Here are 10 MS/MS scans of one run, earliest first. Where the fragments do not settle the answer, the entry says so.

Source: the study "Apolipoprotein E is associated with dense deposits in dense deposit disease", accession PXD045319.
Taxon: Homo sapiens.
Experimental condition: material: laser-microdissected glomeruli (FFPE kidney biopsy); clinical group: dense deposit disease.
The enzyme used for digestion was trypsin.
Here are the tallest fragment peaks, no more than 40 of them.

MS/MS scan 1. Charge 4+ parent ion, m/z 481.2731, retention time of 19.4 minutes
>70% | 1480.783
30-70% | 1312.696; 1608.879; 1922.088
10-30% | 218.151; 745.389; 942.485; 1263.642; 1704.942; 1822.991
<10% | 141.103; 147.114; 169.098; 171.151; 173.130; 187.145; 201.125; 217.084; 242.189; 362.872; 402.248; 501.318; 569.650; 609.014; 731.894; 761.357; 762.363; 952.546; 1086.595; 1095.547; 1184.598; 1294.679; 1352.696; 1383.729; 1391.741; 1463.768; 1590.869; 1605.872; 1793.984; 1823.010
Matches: {"VTIKPAPETEK(me)RPQDAK": "55%", "VTIKPAPETE(me)KRPQDAK": "10%", "VTIKPAPETEKRPQD(me)AK": "10%", "VTIKPAPETEKR(me)PQDAK": "5%", "something else": "20%"}
These differ only in where the modification sits.
Measured neutral mass: 1921.063 Da
What each peak is, taking the likeliest candidate: 147.114 [y1]; 218.151 [y2]; 1086.595 [y9]; 362.872 [y9^3]; 1312.696 [y11]; 1383.729 [y12]; 1480.783 [y13]; 1608.879 [y14]; 1823.010 [y16]; 201.125 [b2]; 1704.942 [b15]; 1294.679 [y11-18]; 1463.768 [y13-17]; 731.894 [y13-18^2]; 1590.869 [y14-18]; 173.130 [a2]; 1922.088 [precursor]; 141.103 [int(PA-28)]; 169.098 [int(PA)]; 242.189 [int(IK)]

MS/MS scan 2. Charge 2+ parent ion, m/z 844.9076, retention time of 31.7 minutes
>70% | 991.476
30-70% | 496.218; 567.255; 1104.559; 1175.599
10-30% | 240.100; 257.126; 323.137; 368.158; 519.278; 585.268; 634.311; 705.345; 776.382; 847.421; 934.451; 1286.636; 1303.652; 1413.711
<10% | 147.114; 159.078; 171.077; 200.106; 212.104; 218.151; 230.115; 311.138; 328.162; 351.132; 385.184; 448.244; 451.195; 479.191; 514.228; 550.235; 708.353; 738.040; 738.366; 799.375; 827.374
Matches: {"E(cam)AQQALGSAAADATEAK": "30%", "(cam)-EAQQALGSAAADATEAK": "20%", "something else": "50%"}
These differ only in where the modification sits.
Measured neutral mass: 1687.801 Da
What each peak is, taking the likeliest candidate: 147.114 [y1]; 218.151 [y2]; 448.244 [y4]; 519.278 [y5]; 634.311 [y6]; 705.345 [y7]; 776.382 [y8]; 847.421 [y9]; 934.451 [y10]; 991.476 [y11]; 1104.559 [y12]; 1175.599 [y13]; 1303.652 [y14]; 514.228 [b4]; 585.268 [b5]; 1286.636 [y14-17]; 1413.711 [y15-18]; 240.100 [b2-18]; 368.158 [b3-18]; 496.218 [b4-18]; 567.255 [b5-18]; 159.078 [a1]; 230.115 [a2]; 200.106 [int(AQ)]; 257.126 [int(QQ)]; 328.162 [int(AQQ)]

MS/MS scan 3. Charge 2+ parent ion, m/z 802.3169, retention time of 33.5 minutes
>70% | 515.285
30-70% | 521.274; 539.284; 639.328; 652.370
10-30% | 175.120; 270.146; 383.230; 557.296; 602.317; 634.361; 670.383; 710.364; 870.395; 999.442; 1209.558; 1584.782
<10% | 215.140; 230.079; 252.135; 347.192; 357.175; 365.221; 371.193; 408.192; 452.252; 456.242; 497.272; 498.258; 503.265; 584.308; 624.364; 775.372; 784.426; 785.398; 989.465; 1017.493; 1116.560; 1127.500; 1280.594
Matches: {"(cam)-GDSC(cam)QEC(cam)APGFYR": "70%", "something else": "30%"}
Measured neutral mass: 1602.619 Da
What each peak is: 175.120 [y1]; 639.328 [y5]; 710.364 [y6]; 870.395 [y7]; 999.442 [y8]; 1127.500 [y9]; 230.079 [b2]

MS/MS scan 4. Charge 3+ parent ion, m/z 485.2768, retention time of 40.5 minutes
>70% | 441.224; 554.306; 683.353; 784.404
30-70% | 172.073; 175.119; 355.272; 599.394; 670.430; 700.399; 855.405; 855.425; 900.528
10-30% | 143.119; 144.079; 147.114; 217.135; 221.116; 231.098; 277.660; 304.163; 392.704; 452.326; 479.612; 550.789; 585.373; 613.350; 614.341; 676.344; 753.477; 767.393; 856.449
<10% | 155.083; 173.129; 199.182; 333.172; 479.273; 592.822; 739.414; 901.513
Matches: {"K(me)LVPFATELHER": "90%"}
Monoisotopic mass: 1452.8089 Da
Measured neutral mass: 1452.809 Da
Order taken from the database: K1-V3
What each peak is: 175.119 [y1]; 304.163 [y2]; 441.224 [y3]; 221.116 [y3^2]; 554.306 [y4]; 277.660 [y4^2]; 683.353 [y5]; 784.404 [y6]; 392.704 [y6^2]; 855.425 [y7]; 355.272 [b3]; 452.326 [b4]; 599.394 [b5]; 670.430 [b6]; 900.528 [b8]; 333.172 [y5-18^2]; 753.477 [b7-18]; 479.273 [precursor-18^3]; 479.612 [precursor-17^3]; 231.098 [int(TE)]

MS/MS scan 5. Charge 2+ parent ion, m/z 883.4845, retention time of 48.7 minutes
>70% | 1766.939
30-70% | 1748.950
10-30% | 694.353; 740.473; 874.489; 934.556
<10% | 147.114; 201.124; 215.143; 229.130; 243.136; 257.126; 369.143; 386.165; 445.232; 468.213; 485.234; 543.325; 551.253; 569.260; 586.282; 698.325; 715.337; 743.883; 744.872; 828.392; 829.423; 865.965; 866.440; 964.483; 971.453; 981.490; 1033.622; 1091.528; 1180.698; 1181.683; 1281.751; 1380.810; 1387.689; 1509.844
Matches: {"(cam)-QAEVTFVGHPGNLVIK": "55%", "something else": "45%"}
Measured neutral mass: 1764.954 Da
What each peak is: 147.114 [y1]; 740.473 [y7]; 934.556 [y9]; 1033.622 [y10]; 1180.698 [y11]; 1281.751 [y12]; 1380.810 [y13]; 1509.844 [y14]; 257.126 [b2]; 386.165 [b3]; 485.234 [b4]; 586.282 [b5]; 369.143 [b3-17]; 468.213 [b4-17]; 569.260 [b5-17]; 715.337 [b6-18]; 744.872 [b14-18^2]; 229.130 [a2]; 874.489 [precursor-18^2]

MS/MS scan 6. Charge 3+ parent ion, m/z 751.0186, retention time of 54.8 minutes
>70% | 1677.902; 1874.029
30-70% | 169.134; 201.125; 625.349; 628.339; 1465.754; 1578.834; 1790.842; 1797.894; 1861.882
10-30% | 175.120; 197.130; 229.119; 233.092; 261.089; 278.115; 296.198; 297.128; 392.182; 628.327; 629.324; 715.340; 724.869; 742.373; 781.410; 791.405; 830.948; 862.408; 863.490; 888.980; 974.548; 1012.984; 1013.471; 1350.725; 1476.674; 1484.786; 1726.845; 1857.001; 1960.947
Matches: {"(cam)-YGGLHFSDQVEVFSPPGSDR": "35%", "something else": "65%"}
Measured neutral mass: 2250.034 Da
What each peak is: 175.120 [y1]; 715.340 [y7]; 862.408 [y8]; 278.115 [b2]

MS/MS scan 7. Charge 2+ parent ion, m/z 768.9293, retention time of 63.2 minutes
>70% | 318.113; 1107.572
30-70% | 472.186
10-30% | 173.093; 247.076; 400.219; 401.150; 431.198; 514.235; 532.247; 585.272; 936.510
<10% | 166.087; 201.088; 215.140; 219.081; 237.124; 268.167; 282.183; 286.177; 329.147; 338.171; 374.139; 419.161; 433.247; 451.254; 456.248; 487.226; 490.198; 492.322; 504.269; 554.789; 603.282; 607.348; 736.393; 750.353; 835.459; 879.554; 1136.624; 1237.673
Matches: {"VSITSITVEN(deam)VFVK": "90%"}
Monoisotopic mass: 1535.8447 Da
Measured neutral mass: 1535.844 Da
Order taken from the database: V1-I3, S5-I6, V11-K14
What each peak is: 492.322 [y4]; 607.348 [y5]; 736.393 [y6]; 835.459 [y7]; 936.510 [y8]; 1136.624 [y10]; 1237.673 [y11]; 282.183 [b3-18]

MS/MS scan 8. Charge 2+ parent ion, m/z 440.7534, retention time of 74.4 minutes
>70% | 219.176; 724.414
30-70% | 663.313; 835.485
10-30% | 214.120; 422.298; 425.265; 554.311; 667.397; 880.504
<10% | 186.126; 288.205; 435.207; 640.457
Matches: unknown
Measured neutral mass: 879.492 Da

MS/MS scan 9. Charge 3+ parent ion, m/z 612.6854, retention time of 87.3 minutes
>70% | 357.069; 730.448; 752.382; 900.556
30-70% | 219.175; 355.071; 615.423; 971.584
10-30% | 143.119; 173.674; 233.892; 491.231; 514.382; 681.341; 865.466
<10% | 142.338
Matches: {"EH(cam)LLMALAGIDTLLIR": "25%", "something else": "75%"}
Measured neutral mass: 1835.034 Da
What each peak is: 615.423 [y5]; 730.448 [y6]; 900.556 [y8]; 971.584 [y9]; 681.341 [b5]; 752.382 [b6]; 865.466 [b7]

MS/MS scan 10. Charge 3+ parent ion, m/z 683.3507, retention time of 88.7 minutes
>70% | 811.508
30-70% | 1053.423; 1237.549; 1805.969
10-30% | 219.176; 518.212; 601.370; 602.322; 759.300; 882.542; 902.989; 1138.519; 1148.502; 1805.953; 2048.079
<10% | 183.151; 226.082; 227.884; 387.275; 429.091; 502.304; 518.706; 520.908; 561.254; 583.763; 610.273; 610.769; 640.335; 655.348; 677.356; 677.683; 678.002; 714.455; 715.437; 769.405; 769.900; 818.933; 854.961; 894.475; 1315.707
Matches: {"ENPAVIDFELAPIVDLVR and a calcium ion in place of two protons (+37.947 Da), position not fixed by the fragments": "90%"}
Measured neutral mass: 2047.030 Da
What each peak is: 387.275 [y3]; 502.304 [y4]; 601.370 [y5]; 714.455 [y6]; 811.508 [y7]; 882.542 [y8]; 655.348 [y11^2]; 769.405 [y13^2]; 818.933 [y14^2]; 902.989 [y16^2]; 602.322 [y16^3]; 1053.423 [b9]; 1237.549 [b11]; 894.475 [y16-17^2]; 226.082 [b2-18]; 1148.502 [b10-18]; 677.356 [precursor-18^3]; 677.683 [precursor-17^3]; 769.900 [y13^2 M+1]